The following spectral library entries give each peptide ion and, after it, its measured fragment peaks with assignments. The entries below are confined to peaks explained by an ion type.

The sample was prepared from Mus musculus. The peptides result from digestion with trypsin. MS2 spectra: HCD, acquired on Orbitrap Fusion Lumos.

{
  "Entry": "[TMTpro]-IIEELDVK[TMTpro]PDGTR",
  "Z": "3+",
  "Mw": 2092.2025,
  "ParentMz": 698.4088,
  "mz": [175.119, 305.215, 333.188, 390.304, 418.299, 528.242, 531.383, 538.824, 545.269, 652.879, 660.427, 774.979, 781.925, 789.470, 838.464, 881.019, 960.539, 977.572, 1017.580, 1076.640, 1116.650, 1191.668, 1562.838, 1675.923],
  "I": [17, 18, 100, 12, 36, 7, 14, 40, 26, 9, 13, 22, 7, 19, 19, 28, 11, 7, 33, 12, 7, 10, 8, 9],
  "label": ["y1", "cleaved tag", "y3", "a1", "b1", "y5-NH3", "b2", "y7++", "y5", "y9++", "b3", "b8++", "y11++", "b4", "y12++", "b10++", "y6-NH3", "y6", "b6", "y7", "b7", "y8", "y11", "y12"]
}
P(correct): 0.99

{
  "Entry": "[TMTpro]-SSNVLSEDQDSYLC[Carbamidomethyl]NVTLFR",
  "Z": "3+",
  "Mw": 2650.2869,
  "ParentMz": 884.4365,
  "mz": [136.076, 175.119, 217.082, 244.093, 305.160, 305.214, 322.187, 332.109, 359.120, 392.247, 435.271, 479.277, 536.320, 593.322, 635.388, 664.395, 692.390, 749.430, 805.474, 874.494, 892.510, 909.461, 1021.548, 1022.546, 1023.549, 1136.575, 1137.583, 1185.606, 1272.645, 1273.644, 1387.672, 1388.668],
  "I": [22, 36, 13, 19, 9, 7, 28, 8, 7, 12, 18, 12, 36, 100, 8, 28, 100, 18, 64, 9, 17, 43, 7, 39, 41, 13, 14, 10, 16, 24, 11, 14],
  "label": ["immonium Y", "y1", "SE internal", "DQ internal", "y2-NH3", "cleaved tag", "y2", "SED internal", "DQD internal", "b1", "y3", "b2", "y4", "b3", "y5", "a4", "b4", "y6", "b5", "b6-H2O", "b6", "y7", "b7", "y8", "y8 M+1", "b8", "b8 M+1", "y9", "y10", "y10 M+1", "y11", "y11 M+1"]
}
P(correct): 0.99

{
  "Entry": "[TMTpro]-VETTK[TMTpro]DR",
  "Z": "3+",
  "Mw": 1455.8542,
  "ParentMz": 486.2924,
  "mz": [175.119, 305.215, 376.288, 404.283, 462.776, 533.326, 634.375, 641.876, 1053.585],
  "I": [100, 18, 9, 28, 23, 25, 10, 35, 15],
  "label": ["y1", "cleaved tag", "a1", "b1", "y5++", "b2", "b3", "b6++", "y6"]
}
P(correct): 0.95

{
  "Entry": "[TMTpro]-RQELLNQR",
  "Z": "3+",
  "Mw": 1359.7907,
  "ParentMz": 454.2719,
  "mz": [112.087, 158.093, 175.119, 231.162, 305.213, 359.712, 400.194, 416.255, 417.221, 472.798, 529.819, 530.306, 572.348, 643.388, 701.392, 772.433, 900.492],
  "I": [22, 22, 100, 23, 26, 32, 23, 20, 43, 31, 29, 72, 14, 56, 18, 32, 54],
  "label": ["immonium R-NH3", "y1-NH3", "y1", "b1++", "cleaved tag", "b3++", "y3-NH3", "b4++", "y3", "b5++", "b6++", "y4", "b2-NH3", "y5", "b3-NH3", "y6", "y7"]
}
P(correct): 0.99